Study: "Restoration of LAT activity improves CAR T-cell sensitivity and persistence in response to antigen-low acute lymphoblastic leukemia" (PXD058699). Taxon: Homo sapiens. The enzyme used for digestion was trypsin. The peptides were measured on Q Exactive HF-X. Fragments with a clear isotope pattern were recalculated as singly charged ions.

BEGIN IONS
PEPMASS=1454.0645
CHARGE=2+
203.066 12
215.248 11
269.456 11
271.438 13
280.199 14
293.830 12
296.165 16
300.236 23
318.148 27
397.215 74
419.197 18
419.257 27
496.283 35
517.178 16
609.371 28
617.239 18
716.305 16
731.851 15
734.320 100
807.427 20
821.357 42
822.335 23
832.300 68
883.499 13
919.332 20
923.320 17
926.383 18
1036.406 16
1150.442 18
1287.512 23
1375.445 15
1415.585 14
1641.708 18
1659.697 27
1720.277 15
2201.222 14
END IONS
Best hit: DDGEMGGNFLNPFQSESYSPSMTMS(+79.97)V [75%]; DDGEMGGNFLNPFQSESYSPSMT(+79.97)MSV [15%]
What each peak is for the first candidate: 203.066 [a2+], 318.148 [y3-H3PO4+], 419.197 [y4-H3PO4+], 517.178 [y4+], 734.320 [y7-H3PO4+], 821.357 [y8-H3PO4+], 832.300 [y7+], 919.332 [y8+], 923.320 [b9+], 1036.406 [b10+], 1150.442 [b11+], 1415.585 [y13-H3PO4+], 1659.697 [y15-H3PO4+]